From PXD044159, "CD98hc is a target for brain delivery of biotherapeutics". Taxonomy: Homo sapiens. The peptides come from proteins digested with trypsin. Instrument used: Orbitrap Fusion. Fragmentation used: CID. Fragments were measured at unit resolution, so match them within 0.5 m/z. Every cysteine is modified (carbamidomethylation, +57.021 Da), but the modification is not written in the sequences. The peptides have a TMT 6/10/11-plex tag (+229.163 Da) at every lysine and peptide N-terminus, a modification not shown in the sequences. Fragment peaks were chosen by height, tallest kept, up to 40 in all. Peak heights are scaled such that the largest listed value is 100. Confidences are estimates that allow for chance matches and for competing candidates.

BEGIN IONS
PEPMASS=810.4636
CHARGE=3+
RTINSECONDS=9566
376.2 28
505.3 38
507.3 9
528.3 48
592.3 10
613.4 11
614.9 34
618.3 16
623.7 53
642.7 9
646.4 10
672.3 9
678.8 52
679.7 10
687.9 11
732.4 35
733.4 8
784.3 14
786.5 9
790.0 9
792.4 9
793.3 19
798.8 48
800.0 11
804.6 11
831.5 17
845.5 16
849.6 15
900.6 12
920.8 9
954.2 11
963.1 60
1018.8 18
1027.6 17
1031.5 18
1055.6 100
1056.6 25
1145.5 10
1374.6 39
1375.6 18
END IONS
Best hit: QALASMSLNTQPILNLEK
Confidence: very strong, 99%
PTMs: only the fixed ones
Chemical formula: C101[13C]8H187N25[15N]2O32S
Precursor mass error: -3.1 ppm
Intensity explained: 80%
Protein match: MAP kinase-activating death domain protein (MADD, Q8WXG6)
Protein positions: 430-447
Precursor neutral mass: 2428.369 Da
Order taken from the database: Q1-A4, S5-M6, S7-L8, P12-I13
Fragment annotation:
376.2,y1
505.3,y2
528.3,y7++
592.3,y8++
613.4,b4
614.9,b10-H2O++
618.3,y3
623.7,b10++
678.8,b11-H2O++
687.9,b11++
732.4,y4
733.4,y4 M+1
793.3,b13++
804.6,precursor-H2O+++
831.5,b6
845.5,y5
849.6,b14++
954.2,b16-H2O++
963.1,b16++
1027.6,b17++ or y17-H2O++
1031.5,b8
1055.6,y7
1056.6,y7 M+1
1145.5,b9
1374.6,b11
1375.6,b11 M+1